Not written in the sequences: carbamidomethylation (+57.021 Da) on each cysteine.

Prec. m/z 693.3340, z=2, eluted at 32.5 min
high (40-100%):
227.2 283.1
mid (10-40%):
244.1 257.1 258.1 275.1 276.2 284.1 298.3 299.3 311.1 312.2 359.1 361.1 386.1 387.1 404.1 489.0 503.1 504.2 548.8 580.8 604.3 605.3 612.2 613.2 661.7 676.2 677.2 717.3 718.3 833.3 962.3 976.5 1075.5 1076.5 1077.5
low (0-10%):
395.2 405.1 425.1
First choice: YFNEDITVEQK
How sure: 99%
Not ruled out: n/a
Modified residues: none
Explained intensity: 40%
Protein match: Probable amino-acid-binding protein YxeM (yxeM, P54952)
Position in protein: 253-263
Organism: Bacillus subtilis
Measured neutral mass: 1384.653 Da
Order not fixed by the main ion series: Y1-F2, E4-D5, Q10-K11
Labelled peaks: y2-H2O at 257.1 | y2-NH3 at 258.1 | y2 at 275.1 | a2 at 283.1 | b2 at 311.1 | y6²⁺ at 359.1 | y3-H2O at 386.1 | y3 at 404.1 | b3 at 425.1 | y4 at 503.1 | y5 at 604.3 | y6 at 717.3 | y9 at 1075.5

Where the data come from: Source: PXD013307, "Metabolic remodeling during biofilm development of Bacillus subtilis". The analysed material came from Bacillus subtilis subsp. subtilis NCIB 3610 = ATCC 6051 = DSM 10. Conditions of this sample: strain: NCIB 3610; material: pellicle biofilm cells; time: 32 h. Cleaved with trypsin. These are HCD spectra. MS2 resolution: low (0.5 m/z tolerance).